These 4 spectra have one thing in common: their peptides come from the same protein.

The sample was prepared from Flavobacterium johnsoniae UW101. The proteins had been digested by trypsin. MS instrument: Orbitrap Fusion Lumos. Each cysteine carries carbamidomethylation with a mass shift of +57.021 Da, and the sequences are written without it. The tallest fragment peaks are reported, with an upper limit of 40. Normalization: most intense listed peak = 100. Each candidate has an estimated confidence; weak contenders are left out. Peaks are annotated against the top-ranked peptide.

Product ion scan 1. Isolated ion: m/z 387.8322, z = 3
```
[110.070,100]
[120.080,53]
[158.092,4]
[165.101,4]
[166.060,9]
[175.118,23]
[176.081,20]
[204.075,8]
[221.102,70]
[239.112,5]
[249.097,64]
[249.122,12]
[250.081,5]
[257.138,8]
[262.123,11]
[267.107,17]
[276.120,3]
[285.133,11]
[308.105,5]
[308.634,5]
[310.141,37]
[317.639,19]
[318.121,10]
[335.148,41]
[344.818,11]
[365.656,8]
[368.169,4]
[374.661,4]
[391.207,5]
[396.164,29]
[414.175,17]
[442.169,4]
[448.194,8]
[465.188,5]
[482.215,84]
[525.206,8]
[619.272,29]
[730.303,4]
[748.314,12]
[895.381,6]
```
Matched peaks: {"175.118": "y1 +R", "335.148": "y2 +C", "482.215": "y3 +F", "619.272": "y4 +H", "310.141": "y4^2", "748.314": "y5 +E", "374.661": "y5^2", "895.381": "y6 +F", "448.194": "y6^2", "344.818": "y7^3 +H", "267.107": "b2 +EH", "414.175": "b3 +F", "158.092": "y1-17", "318.121": "y2-17", "465.188": "y3-17", "730.303": "y5-18", "365.656": "y5-18^2", "249.097": "b2-18", "396.164": "b3-18", "525.206": "b4-18", "239.112": "a2", "257.138": "internal HF-28", "285.133": "internal HF", "308.105": "internal FC", "110.070": "imm H", "120.080": "imm F"}
Ranked matches:
1) EHFEHFCR	almost certain, 99%

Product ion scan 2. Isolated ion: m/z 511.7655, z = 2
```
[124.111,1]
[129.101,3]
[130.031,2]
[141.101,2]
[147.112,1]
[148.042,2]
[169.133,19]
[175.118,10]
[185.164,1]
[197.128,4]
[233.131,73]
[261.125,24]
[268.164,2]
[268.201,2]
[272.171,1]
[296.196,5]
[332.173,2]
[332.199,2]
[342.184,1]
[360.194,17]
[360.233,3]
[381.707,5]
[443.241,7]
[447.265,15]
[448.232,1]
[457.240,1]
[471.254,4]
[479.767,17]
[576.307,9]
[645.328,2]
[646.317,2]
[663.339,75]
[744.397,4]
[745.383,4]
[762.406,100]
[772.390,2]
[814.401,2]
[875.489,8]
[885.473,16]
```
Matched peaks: {"175.118": "y1 +R", "360.233": "y3 +GK", "447.265": "y4 +S", "576.307": "y5 +E", "663.339": "y6 +S", "332.173": "y6^2", "762.406": "y7 +V", "381.707": "y7^2", "875.489": "y8 +I", "261.125": "b2 +M[+15.9949]I", "360.194": "b3 +V", "645.328": "y6-18", "646.317": "y6-17", "744.397": "y7-18", "745.383": "y7-17", "197.128": "b2-64", "296.196": "b3-64", "342.184": "b3-18", "233.131": "a2", "332.199": "a3", "479.767": "precursor-64^2"}
Ranked matches:
1) M[+15.9949]IVSESGKR	almost certain, 99%

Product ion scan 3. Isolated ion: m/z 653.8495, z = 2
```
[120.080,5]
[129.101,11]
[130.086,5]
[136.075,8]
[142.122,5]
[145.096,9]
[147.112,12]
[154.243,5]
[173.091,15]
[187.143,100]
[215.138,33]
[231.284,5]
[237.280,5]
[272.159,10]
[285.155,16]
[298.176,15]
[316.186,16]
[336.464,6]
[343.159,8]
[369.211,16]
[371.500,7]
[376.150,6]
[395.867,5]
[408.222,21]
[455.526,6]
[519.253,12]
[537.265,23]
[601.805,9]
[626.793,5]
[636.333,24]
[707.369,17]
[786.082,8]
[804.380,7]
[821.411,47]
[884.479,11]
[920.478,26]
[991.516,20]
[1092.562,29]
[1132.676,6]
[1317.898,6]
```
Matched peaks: {"147.112": "y1 +K", "408.222": "y3 +NF", "537.265": "y4 +E", "636.333": "y5 +V", "707.369": "y6 +A", "821.411": "y7 +N", "920.478": "y8 +V", "991.516": "y9 +A", "1092.562": "y10 +T", "215.138": "b2 +TL", "316.186": "b3 +T", "129.101": "y1-18", "130.086": "y1-17", "519.253": "y4-18", "804.380": "y7-17", "298.176": "b3-18", "369.211": "b4-18", "187.143": "a2", "145.096": "internal TA-28", "173.091": "internal TA", "272.159": "internal TAV", "285.155": "internal AVN", "343.159": "internal VEN", "120.080": "imm F"}
Ranked matches:
1) TLTAVNAVENFK	almost certain, 99%

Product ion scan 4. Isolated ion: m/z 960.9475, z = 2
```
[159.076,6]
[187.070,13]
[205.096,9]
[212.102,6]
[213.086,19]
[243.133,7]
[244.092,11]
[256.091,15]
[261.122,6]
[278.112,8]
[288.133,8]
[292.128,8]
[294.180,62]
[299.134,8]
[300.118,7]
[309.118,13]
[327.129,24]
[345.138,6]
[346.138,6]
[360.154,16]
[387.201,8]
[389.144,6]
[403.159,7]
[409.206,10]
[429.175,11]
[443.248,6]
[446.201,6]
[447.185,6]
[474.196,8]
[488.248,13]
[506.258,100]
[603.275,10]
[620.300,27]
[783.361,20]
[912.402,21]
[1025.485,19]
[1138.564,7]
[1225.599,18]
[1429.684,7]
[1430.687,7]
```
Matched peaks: {"294.180": "y2 +FK", "409.206": "y3 +D", "506.258": "y4 +P", "620.300": "y5 +N", "783.361": "y6 +Y", "912.402": "y7 +E", "1025.485": "y8 +I", "1138.564": "y9 +L", "1225.599": "y10 +S", "1429.684": "y12 +GF", "187.070": "b2 +AD", "244.092": "b3 +G", "345.138": "b4 +T", "488.248": "y4-18", "603.275": "y5-17", "327.129": "b4-18", "474.196": "b5-18", "159.076": "a2", "205.096": "internal FG", "212.102": "internal NP", "213.086": "internal PD", "243.133": "internal IE", "278.112": "internal YN", "292.128": "internal GFS", "360.154": "internal PDF", "443.248": "internal SLIE", "1430.687": "y12 M+1"}
Ranked matches:
1) ADGTFGFSLIEYNPDFK	almost certain, 99%

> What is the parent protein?
Chloramphenicol acetyltransferase (Fjoh_0863, A5FLL8).

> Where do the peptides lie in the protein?
EHFEHFCR (14-21), TLTAVNAVENFK (57-68), ADGTFGFSLIEYNPDFK (91-107), MIVSESGKR (170-178).

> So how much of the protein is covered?
The peptides include 46 of the 210 residues of the protein (22%).